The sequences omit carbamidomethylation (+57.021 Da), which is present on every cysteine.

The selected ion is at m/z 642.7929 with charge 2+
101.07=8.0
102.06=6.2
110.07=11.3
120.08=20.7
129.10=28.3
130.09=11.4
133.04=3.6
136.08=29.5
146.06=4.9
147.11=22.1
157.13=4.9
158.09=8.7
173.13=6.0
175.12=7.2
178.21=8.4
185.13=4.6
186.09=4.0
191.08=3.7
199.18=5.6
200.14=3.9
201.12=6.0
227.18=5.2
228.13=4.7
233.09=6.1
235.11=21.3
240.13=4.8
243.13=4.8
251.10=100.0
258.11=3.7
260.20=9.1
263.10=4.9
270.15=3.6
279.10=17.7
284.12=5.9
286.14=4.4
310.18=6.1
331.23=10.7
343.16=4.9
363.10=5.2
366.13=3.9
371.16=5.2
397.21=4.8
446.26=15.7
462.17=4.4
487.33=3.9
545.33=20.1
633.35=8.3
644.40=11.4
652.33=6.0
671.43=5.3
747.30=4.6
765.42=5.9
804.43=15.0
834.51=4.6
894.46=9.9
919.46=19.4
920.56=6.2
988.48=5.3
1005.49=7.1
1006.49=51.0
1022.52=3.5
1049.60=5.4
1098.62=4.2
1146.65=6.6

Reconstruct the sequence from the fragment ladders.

The precursor m/z of 642.7929 at charge 2+ translates to a neutral mass of 1283.571 Da.

Stepping through the y ions from the C-terminus, beginning from water plus a proton (19.018):
y1 147.11: +128.09 = K
y2 260.20: +113.09 = L/I
y3 331.23: +71.03 = A
y4 446.26: +115.03 = D
y5 545.33: +99.07 = V
y6 644.40: +99.07 = V
y7 804.43: +160.03 = C(+57.02)
y8 919.46: +115.03 = D
y9 1006.49: +87.03 = S
The last y ion falls 278.09 short of MH+, which corresponds to maybe D + Y, or M + M(+15.99); order not shown

We read the b series from the N-terminus, starting from a proton (1.007):
b2 279.10: +278.09 = maybe D + Y, or F + M, or M + M(+15.99); order not shown
b3 366.13: +87.03 = S

Partial sequence: <278.09>SDCVVDALK. Leu and Ile weigh the same, so both are written L.

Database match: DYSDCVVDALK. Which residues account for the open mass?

The gap of 278.09 is DY, calculated 278.090.
Peptide mass: 1283.570 Da (calculated).

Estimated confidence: high, 99%
Annotated peaks: 129.10 is y_1-H2O; 130.09 is y_1-NH3; 133.04 is imm C(cam); 136.08 is imm Y; 147.11 is y_1; 157.13 is internal-AL-CO; 185.13 is internal-AL; 251.10 is a_2; 260.20 is y_2; 279.10 is b_2; 286.14 is internal-VDA; 331.23 is y_3; 363.10 is internal-SDC; 366.13 is b_3; 446.26 is y_4; 462.17 is internal-SDCV; 545.33 is y_5; 644.40 is y_6; 804.43 is y_7; 919.46 is y_8; 988.48 is y_9-H2O; 1006.49 is y_9